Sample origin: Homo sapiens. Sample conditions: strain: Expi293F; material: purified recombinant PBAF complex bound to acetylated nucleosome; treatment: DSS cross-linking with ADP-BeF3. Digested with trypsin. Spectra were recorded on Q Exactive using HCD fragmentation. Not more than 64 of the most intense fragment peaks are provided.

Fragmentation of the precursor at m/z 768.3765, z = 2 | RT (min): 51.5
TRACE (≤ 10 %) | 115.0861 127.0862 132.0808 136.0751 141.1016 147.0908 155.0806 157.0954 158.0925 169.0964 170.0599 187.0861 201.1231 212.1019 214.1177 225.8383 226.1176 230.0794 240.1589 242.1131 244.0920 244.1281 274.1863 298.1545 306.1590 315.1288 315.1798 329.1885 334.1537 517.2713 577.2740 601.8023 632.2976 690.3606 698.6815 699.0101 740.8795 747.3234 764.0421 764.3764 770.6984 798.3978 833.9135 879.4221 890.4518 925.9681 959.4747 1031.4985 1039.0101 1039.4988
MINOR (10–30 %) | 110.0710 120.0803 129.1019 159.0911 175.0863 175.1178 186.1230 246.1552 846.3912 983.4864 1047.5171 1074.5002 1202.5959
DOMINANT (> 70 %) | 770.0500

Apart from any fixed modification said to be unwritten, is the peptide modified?
No, none.

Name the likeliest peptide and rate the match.
1. FWKDIVDDNEVR, 99%

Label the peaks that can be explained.
mz,ion
120.0803,immonium F
158.0925,y1-NH3
159.0911,immonium W
175.1178,y1
274.1863,y2
306.1590,a2
334.1537,b2
517.2713,y4
577.2740,b4
601.8023,y10++
632.2976,y5
690.3606,b5
747.3234,y6
846.3912,y7
959.4747,y8
1074.5002,y9
1202.5959,y10

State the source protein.
AT-rich interactive domain-containing protein 2 (ARID2, Q68CP9), residues 236 to 247.

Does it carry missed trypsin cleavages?
It contains 1, located after K3.

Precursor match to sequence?
Since the calculated m/z is 768.3781, the error works out to -2.1 ppm.

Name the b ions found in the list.
b2, b4 and b5.